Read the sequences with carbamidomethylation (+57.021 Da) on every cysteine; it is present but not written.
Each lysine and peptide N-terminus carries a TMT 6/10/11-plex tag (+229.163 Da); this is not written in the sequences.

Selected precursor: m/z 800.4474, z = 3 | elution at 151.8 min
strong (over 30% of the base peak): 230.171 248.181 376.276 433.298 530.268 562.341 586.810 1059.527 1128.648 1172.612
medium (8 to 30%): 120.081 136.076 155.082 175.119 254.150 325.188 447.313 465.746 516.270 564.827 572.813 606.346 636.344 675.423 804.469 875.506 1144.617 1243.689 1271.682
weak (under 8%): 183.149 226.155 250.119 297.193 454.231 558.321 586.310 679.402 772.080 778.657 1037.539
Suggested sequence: GRDTEAAELVPGVAELEGK (99%)
Mods: only the fixed ones; Elemental formula: C98[13C]8H177N25[15N]2O35; Precursor error: +3.9 ppm; Bond coverage: 11 of 18; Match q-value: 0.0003; From protein: Periaxin (PRX, Q9BXM0); Location: 1030-1048; Species: Homo sapiens; Neutral mass: 2398.320 Da; Residues the ladder does not order: G1-D3, T4-A7, P11-V13
Fragment assignments:
| m/z | ion |
|---|---|
| 376.28 | y1+ +K |
| 433.30 | y2+ +G |
| 562.34 | y3+ +E |
| 675.42 | y4+ +L |
| 804.47 | y5+ +E |
| 875.51 | y6+ +A |
| 1128.65 | y9+ +PGV |
| 564.83 | y9++ |
| 558.32 | b3+ +GRD |
| 465.75 | b7++ |
| 1059.53 | b8+ +E |
| 530.27 | b8++ |
| 1172.61 | b9+ +L |
| 586.81 | b9++ |
| 1271.68 | b10+ +V |
| 636.34 | b10++ |
| 1144.62 | a9+ |
| 1243.69 | a10+ |
| 155.08 | internal PG |
| 254.15 | internal VPG |
| 325.19 | internal PGVA |
| 454.23 | internal PGVAE |
| 230.17 | tag ion |

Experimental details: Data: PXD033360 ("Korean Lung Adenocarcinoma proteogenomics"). Sampled organism(s): Homo sapiens. Recorded for this sample: material: lung tissue; clinical group: never-smoker lung adenocarcinoma without EGFR or ALK alteration; extract: tryptic peptides, high-pH reversed-phase fraction, global proteome; fraction: 20. The protein sample was treated with trypsin for digestion. Measured on Q Exactive (HCD).